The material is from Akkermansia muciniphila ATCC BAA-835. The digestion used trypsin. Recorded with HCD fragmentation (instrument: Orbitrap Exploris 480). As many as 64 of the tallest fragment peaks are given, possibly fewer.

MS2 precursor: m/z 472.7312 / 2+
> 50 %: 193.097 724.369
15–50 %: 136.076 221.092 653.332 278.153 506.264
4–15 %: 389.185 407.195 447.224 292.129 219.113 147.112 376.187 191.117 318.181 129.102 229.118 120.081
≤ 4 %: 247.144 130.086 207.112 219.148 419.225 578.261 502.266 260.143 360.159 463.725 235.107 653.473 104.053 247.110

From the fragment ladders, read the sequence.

The precursor m/z of 472.7312 at charge 2+ translates to a neutral mass of 943.448 Da.

The y ions, taken from the C-terminus, build up from water plus a proton (19.018):
y1 147.112: +128.094 = K
y2 278.153: +131.041 = M
y3 407.195: +129.042 = E
y4 506.264: +99.069 = V
y5 653.332: +147.068 = F
y6 724.369: +71.037 = A
The last y ion falls 220.09 short of MH+, which corresponds to tentatively G + Y, order unknown

Reading the b ions from the N-terminus, with a proton (1.007) as the start:
b2 221.092: +220.085 = tentatively G + Y, order unknown
b3 292.129: +71.037 = A

Putting the steps together: [220.085 Da]AFVEMK. This is not a full sequence.

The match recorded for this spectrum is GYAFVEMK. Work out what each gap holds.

The gap of 220.085 is GY, calculated 220.085.
Total: 943.447 Da calculated, 943.448 Da from the precursor.

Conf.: 0.99
Explained peaks:
104.053	immonium M
120.081	immonium F
129.102	y1-H2O
130.086	y1-NH3
136.076	immonium Y
147.112	y1
191.117	int(AF-CO)
193.097	a2
207.112	int(YA-CO)
219.113	int(AF)
219.148	int(FV-CO)
221.092	b2
229.118	int(VE)
235.107	int(YA)
247.144	int(FV)
260.143	y2-H2O
278.153	y2
292.129	b3
318.181	int(AFV)
360.159	int(VEM)
376.187	int(FVE)
389.185	y3-H2O
407.195	y3
447.224	int(AFVE)
463.725	precursor-H2O(2+)
506.264	y4
653.332	y5
724.369	y6